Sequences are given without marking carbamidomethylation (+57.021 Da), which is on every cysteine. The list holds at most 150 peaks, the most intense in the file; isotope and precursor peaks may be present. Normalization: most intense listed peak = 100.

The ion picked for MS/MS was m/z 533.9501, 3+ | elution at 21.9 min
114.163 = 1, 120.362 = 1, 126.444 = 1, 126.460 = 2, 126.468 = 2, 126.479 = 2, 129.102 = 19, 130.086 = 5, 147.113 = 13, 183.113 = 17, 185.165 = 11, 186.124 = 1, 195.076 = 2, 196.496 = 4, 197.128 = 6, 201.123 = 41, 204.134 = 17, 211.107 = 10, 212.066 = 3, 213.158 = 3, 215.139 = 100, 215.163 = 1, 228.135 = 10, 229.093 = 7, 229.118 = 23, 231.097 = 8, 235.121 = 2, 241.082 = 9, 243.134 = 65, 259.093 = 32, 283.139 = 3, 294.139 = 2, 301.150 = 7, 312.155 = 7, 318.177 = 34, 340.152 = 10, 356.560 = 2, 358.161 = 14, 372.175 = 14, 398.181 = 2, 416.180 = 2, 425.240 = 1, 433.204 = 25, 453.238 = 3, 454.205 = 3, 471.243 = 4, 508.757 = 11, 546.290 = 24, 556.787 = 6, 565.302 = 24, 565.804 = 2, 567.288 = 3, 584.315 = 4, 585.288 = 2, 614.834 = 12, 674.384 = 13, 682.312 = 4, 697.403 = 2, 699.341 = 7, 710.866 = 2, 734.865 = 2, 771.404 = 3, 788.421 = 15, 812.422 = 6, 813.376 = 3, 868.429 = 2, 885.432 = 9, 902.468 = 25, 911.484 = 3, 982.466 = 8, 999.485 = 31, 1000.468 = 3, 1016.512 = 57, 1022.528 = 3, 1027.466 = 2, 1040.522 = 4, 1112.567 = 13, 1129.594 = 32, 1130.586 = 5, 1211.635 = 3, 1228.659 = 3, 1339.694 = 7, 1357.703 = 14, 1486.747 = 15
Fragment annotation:
y1 147.11
y2 204.13
y3 318.18
y4 433.20
y5 546.29
y6 674.38
y7 788.42
y8 902.47
y9 1016.51
y9^2 508.76
y10 1129.59
y10^2 565.30
y11 1228.66
y11^2 614.83
y12 1357.70
y13 1486.75
b2 243.13
b3 372.18
b4 471.24
b7 812.42
b10^2 584.32
y1-H2O 129.10
y1-NH3 130.09
y2-H2O 186.12
y3-NH3 301.15
y4-NH3 416.18
y7-NH3 771.40
y8-NH3 885.43
y9-NH3 999.49
y10-NH3 1112.57
y10-NH3^2 556.79
y11-NH3 1211.64
y12-H2O 1339.69
y13-H2O^2 734.87
b4-H2O 453.24
a2 215.14
internal-VL-CO 185.17
internal-EV-CO 201.12
internal-EV-H2O 211.11
internal-VL 213.16
internal-LN 228.14
internal-NN 229.09
internal-EV 229.12
internal-EE-CO 231.10
internal-EE-H2O 241.08
internal-EE 259.09
internal-EEV-H2O 340.15
internal-EEV 358.16
y10^2 M+1 565.80
Proposed sequence: IEEVLNNNKLDNGK, confident
Modifications: none; Elemental formula: C67H114N20O25; Calculated monoisotopic mass: 1598.8264 Da; Backbone bonds with an ion: 13 of 13; Protein: HPt domain-containing protein (SMACR_06235, A0A8S8ZMH7); Taxon: Sordaria macrospora; Precursor neutral mass: 1598.828 Da; Residues whose order the peaks leave open: none

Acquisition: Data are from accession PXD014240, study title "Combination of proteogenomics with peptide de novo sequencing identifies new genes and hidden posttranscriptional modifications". Species of origin: Sordaria macrospora. Digestion protease: trypsin.